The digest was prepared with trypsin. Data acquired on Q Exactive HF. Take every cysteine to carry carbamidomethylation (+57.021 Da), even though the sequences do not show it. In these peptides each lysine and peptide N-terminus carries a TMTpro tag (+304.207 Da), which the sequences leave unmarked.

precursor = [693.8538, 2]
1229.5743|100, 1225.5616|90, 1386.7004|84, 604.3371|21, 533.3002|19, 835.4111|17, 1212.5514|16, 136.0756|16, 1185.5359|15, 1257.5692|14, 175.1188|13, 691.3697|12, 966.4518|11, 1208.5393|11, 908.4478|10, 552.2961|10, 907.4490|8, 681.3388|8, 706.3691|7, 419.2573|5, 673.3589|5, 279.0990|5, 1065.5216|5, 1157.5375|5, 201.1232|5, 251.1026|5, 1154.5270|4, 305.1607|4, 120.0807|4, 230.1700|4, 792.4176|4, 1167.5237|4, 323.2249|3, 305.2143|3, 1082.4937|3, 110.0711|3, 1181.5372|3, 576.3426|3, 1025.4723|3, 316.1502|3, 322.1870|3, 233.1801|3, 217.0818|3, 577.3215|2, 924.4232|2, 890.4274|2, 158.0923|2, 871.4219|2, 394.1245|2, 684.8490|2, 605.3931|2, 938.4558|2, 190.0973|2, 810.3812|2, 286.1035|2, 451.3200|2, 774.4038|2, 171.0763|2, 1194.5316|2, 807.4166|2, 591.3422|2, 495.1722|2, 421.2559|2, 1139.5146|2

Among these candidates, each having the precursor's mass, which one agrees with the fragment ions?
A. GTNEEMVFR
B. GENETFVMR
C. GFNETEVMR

Answer: A (GTNEEMVFR). In terms of matched b and y ions, the counts are 13 for A, 4 for B and 2 for C.

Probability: 99%
Peak annotations: precursor = 1386.7004, b5 = 835.4111, y1 = 175.1188, b6 = 966.4518, y4 = 552.2961, y5 = 681.3388, b4 = 706.3691, b7 = 1065.5216, y2-NH3 = 305.1607, imm F = 120.0807, whole tag = 305.2143, y8 = 1025.4723, y2 = 322.1870, b3 = 577.3215, y7 = 924.4232, y1-NH3 = 158.0923, precursor-H2O++ = 684.8490, a6 = 938.4558, y6 = 810.3812, a5 = 807.4166, y3 = 421.2559